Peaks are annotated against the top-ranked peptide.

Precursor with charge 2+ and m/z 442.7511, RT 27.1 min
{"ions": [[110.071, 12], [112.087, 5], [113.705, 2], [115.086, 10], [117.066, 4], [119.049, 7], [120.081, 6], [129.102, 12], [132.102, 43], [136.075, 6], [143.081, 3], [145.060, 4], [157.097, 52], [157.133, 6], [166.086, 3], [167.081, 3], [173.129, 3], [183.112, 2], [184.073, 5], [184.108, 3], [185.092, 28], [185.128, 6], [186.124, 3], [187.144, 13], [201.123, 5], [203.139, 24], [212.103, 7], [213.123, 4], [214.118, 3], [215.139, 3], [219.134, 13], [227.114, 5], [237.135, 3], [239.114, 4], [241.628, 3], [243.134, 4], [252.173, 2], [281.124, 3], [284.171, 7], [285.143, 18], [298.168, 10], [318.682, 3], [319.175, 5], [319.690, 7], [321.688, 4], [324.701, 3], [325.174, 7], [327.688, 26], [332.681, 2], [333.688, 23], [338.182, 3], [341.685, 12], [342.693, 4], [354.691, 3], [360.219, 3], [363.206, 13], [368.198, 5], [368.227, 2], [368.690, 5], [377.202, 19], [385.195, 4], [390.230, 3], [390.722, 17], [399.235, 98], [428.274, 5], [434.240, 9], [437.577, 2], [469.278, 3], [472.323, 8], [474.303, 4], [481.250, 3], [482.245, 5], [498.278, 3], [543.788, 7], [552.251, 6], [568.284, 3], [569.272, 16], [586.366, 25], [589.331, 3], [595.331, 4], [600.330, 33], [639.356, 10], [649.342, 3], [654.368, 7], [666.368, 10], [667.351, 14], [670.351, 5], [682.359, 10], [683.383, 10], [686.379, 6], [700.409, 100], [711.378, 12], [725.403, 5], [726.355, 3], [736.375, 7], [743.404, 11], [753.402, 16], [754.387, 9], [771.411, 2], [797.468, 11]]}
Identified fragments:
  132.102 y1
  203.139 y2
  472.323 y4
  586.366 y5
  700.409 y6
  797.468 y7
  399.235 y7^2
  185.092 b2
  569.272 b5
  285.143 b5^2
  682.359 b6
  341.685 b6^2
  753.402 b7
  377.202 b7^2
  185.128 y2-18
  683.383 y6-17
  390.722 y7-17^2
  167.081 b2-18
  281.124 b3-18
  552.251 b5-17
  332.681 b6-18^2
  736.375 b7-17
  368.198 b7-18^2
  368.690 b7-17^2
  157.097 a2
  654.368 a6
  725.403 a7
  434.240 precursor-17^2
  184.108 PN-28 internal
  212.103 PN internal
  385.195 NNR internal
  482.245 PNNR internal
  498.278 NNRI internal
  595.331 PNNRI internal
  666.368 PNNRIA internal
  112.087 imm. R-17
Match: SPNNRIAL [0.99]
PTMs: none | Elemental formula: C37H65N13O12 | Matched intensity: 59% | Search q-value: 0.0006 | Source protein: Collagen alpha-1(VI) chain (COL6A1, P12109) | Location: 718-725 | Neutral mass: 883.488 Da | Residues whose order the peaks leave open: none

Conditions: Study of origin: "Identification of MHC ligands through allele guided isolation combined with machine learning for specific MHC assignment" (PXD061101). In terms of species, the sample is from Homo sapiens. Conditions of this sample: strain: LP-1; material: cell line MHC class I immunopeptides; extract: sequential acetonitrile elution (mix). Was there a digestion step? No, the peptides were measured without protease treatment. Fragmentation was carried out by HCD, with Q Exactive as the instrument.